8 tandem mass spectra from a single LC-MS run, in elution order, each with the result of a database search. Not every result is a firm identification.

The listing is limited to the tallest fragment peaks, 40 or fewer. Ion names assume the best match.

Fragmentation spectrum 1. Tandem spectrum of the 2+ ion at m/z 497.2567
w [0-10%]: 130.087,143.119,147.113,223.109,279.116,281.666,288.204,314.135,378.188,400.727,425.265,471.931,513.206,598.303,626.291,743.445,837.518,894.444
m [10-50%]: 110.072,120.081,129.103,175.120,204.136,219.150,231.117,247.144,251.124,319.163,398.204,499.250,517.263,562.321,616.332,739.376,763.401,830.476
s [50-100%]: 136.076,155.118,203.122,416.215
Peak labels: {"120.081": "imm(F)", "129.103": "y1-H2O", "130.087": "y1-NH3", "147.113": "y1", "203.122": "a2", "204.136": "y2", "219.150": "internal FV-CO", "231.117": "b2", "247.144": "internal FV", "251.124": "internal MF-CO", "279.116": "internal MF", "314.135": "internal TPD", "319.163": "y3", "378.188": "b3", "398.204": "y4-H2O", "416.215": "y4", "499.250": "y5-H2O", "517.263": "y5", "616.332": "y6", "763.401": "y7", "894.444": "y8"}
Best hit: VMFVTPDGK
Estimated confidence: 99%
Not ruled out: none found
Modified residues: none
Calculated mass: 992.5001 Da
Error: -1.3 ppm
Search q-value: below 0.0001
Neutral mass: 992.499 Da
Order not fixed by the main ion series: none

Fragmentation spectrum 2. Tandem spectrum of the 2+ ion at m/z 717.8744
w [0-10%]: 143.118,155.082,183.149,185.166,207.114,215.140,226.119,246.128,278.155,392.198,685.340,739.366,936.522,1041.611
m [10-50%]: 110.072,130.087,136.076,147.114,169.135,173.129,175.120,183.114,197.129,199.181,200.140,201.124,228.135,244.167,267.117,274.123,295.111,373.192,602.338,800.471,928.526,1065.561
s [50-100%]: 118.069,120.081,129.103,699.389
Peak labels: {"129.103": "y1-H2O", "130.087": "y1-NH3", "136.076": "imm(Y)", "147.114": "y1", "200.140": "a2", "228.135": "b2", "244.167": "y2", "373.192": "internal IMQ"}
Best hit: NIMQNLNLSYPK
Estimated confidence: 90%
Not ruled out: none found
Modified residues: none
Calculated mass: 1433.7337 Da
Error: +0.4 ppm
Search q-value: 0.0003
Neutral mass: 1433.734 Da
Order not fixed by the main ion series: N1-I2, M3-Y10

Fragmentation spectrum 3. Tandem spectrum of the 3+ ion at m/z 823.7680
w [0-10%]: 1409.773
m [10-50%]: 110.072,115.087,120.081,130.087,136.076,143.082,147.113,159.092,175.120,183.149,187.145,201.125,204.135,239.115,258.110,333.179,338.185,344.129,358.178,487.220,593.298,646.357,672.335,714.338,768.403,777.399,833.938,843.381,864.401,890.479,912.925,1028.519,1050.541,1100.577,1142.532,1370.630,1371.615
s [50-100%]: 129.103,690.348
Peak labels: {"115.087": "a2", "129.103": "y1-H2O", "130.087": "y1-NH3", "136.076": "imm(Y)", "143.082": "b2", "147.113": "y1", "201.125": "internal LS", "204.135": "y2", "258.110": "b3", "333.179": "y3", "358.178": "internal PPY", "487.220": "internal PPYE", "593.298": "y5", "672.335": "y6-H2O", "690.348": "y6", "777.399": "b14^2+", "833.938": "b15^2+", "890.479": "b16^2+"}
Best hit: AADLDKEERPEVLSLLPPYEGK
Estimated confidence: 90%
Not ruled out: none found
Modified residues: none
Calculated mass: 2468.2799 Da
Error: +0.9 ppm
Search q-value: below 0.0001
Neutral mass: 2468.282 Da
Order not fixed by the main ion series: L4-S14, P18-Y19

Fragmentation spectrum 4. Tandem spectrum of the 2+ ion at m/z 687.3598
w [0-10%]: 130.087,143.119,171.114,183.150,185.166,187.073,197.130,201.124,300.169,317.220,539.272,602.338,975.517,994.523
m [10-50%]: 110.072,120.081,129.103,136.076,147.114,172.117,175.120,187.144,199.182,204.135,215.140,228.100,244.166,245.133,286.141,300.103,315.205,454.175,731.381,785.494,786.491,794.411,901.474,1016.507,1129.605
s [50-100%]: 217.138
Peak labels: {"129.103": "y1-H2O", "130.087": "y1-NH3", "143.119": "internal GI-CO", "147.114": "y1", "171.114": "internal GI", "217.138": "a2", "244.166": "y2", "245.133": "b2", "286.141": "internal IDG", "315.205": "y3", "602.338": "y5", "731.381": "y6", "901.474": "y8", "1016.507": "y9", "1129.605": "y10"}
Best hit: MLIDGIETWAPK
Estimated confidence: 99%
Not ruled out: none found
Modified residues: none
Calculated mass: 1372.7061 Da
Error: -0.7 ppm
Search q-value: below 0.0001
Neutral mass: 1372.705 Da
Order not fixed by the main ion series: M1-L2, G5-I6, T8-W9

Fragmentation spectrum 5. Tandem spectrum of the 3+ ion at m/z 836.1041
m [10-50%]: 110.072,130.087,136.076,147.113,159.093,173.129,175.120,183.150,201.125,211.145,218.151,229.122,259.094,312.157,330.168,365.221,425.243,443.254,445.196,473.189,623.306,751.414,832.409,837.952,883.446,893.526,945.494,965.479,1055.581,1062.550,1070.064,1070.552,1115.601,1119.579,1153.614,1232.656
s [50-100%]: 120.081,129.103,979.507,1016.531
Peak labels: {"120.081": "imm(F)", "173.129": "a2", "175.120": "y1", "201.125": "b2", "751.414": "y7", "893.526": "b8", "979.507": "y9", "1153.614": "b10"}
Best hit: SLTRPPIQMEFQVPMFTASGLR
Estimated confidence: 90%
Not ruled out: none found
Modified residues: none
Calculated mass: 2505.2872 Da
Error: +1.3 ppm
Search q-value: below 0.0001
Neutral mass: 2505.290 Da
Order not fixed by the main ion series: S1-L2, T3-Q8, M9-E10, F11-V13, P14-M15, F16-L21

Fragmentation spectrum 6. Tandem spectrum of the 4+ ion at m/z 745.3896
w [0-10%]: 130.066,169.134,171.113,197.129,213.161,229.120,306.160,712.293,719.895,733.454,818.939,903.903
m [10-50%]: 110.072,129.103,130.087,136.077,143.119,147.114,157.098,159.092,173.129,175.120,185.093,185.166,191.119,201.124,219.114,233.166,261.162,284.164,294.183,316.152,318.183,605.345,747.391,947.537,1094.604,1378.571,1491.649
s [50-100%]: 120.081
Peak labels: {"110.072": "imm(H)", "120.081": "imm(F)", "157.098": "a2", "175.120": "y1", "185.093": "b2", "284.164": "b3", "318.183": "internal FIG", "605.345": "y5", "947.537": "y8", "1094.604": "y9"}
Best hit: SPVIFIGTGEHIDEFEIFDVKPFVSR
Estimated confidence: 60%
Not ruled out: none found
Neutral mass: 2977.529 Da

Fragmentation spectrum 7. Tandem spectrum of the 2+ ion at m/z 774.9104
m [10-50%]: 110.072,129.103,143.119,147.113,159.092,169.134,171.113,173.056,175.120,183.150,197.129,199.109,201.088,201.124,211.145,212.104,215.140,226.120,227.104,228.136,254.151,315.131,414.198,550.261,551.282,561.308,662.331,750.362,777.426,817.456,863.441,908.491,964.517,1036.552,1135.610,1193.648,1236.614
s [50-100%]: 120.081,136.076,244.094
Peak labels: {"129.103": "y1-H2O", "136.076": "imm(Y)", "147.113": "y1", "159.092": "imm(W)", "173.056": "b2", "244.094": "b3", "315.131": "b4", "414.198": "b5", "561.308": "y4", "908.491": "y7", "1036.552": "y8", "1135.610": "y9"}
Best hit: DGAAVVQYLAWLDK
Estimated confidence: 99%
Not ruled out: none found
Modified residues: none
Calculated mass: 1547.7984 Da
Error: +5.1 ppm
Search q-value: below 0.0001
Neutral mass: 1547.806 Da
Order not fixed by the main ion series: D1-G2, Y8-A10, W11-D13

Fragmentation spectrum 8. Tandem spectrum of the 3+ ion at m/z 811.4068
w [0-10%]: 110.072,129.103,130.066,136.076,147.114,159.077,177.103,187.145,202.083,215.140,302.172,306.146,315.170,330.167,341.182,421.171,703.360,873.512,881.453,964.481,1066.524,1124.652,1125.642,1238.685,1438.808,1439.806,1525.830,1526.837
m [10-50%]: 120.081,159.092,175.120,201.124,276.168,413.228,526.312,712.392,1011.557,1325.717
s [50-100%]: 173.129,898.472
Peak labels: {"110.072": "imm(H)", "120.081": "imm(F)", "159.077": "internal TG", "159.092": "imm(W)", "173.129": "a2", "175.120": "y1", "187.145": "internal LT-CO", "201.124": "b2", "202.083": "internal NS", "215.140": "internal LT", "276.168": "y2", "302.172": "b3", "306.146": "internal TGF", "315.170": "internal NSL", "341.182": "b4-H2O", "413.228": "y3", "421.171": "internal TGFD", "526.312": "y4", "712.392": "y5", "881.453": "y6-NH3", "898.472": "y6", "1011.557": "y7", "1124.652": "y8", "1238.685": "y9", "1325.717": "y10", "1438.808": "y11", "1439.806": "y11 isotope", "1525.830": "y12", "1526.837": "y12 isotope"}
Best hit: SLTGFDDGNSLSNLLWWIHTR
Estimated confidence: 99%
Not ruled out: none found
Modified residues: none
Calculated mass: 2431.1921 Da
Error: +2.7 ppm
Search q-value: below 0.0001
Neutral mass: 2431.199 Da
Order not fixed by the main ion series: S1-L2, G4-N9

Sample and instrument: The protein sample was treated with trypsin for digestion. The experiment used HCD for fragmentation.